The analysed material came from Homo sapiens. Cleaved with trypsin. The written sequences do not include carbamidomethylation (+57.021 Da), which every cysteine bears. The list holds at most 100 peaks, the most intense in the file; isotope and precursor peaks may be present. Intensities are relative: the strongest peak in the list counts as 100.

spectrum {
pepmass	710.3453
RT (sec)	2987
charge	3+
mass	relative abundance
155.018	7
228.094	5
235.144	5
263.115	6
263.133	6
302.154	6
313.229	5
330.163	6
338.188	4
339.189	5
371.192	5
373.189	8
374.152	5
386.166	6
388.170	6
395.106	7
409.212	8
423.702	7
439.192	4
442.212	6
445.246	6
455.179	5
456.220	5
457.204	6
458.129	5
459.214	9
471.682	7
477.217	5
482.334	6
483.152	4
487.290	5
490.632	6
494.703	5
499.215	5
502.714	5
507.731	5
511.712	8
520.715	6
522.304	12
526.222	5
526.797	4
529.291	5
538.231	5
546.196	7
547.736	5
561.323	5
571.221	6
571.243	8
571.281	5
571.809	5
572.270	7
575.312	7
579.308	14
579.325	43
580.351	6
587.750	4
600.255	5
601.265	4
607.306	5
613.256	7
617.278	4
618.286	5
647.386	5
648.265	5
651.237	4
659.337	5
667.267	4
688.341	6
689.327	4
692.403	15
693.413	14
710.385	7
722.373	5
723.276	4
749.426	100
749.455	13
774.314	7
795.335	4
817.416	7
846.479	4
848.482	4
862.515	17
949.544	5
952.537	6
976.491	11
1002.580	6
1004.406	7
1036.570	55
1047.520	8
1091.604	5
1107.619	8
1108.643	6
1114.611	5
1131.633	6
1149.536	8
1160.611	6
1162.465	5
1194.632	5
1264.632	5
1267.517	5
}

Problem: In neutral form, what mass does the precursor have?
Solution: Applying (m/z − 1.00728) × 3 yields 2128.014 Da.

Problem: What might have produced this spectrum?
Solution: SNVASSAACSSASSLGLGLAYR
Posterior probability: 0.99
Could also be: none in contention

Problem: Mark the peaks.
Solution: 749.426 [y7]; 1036.570 [y10]; 579.325 [y5]; 862.515 [y8]; 692.403 [y6]; 693.413 [y6 M+1]; 522.304 [y4]; 459.214 [b5]; 1107.619 [y11]; 409.212 [y3]; 1004.406 [b11-H2O]; 1162.465 [b13-H2O]; 949.544 [y9]; 600.255 [b7-NH3]; 1194.632 [y12]; 1267.517 [b14]; 1264.632 [y13-NH3]; 617.278 [b7]; 338.188 [y2]

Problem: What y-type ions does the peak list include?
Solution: y2, y3, y4, y5, y6, y7, y8, y9, y10, y11 and y12.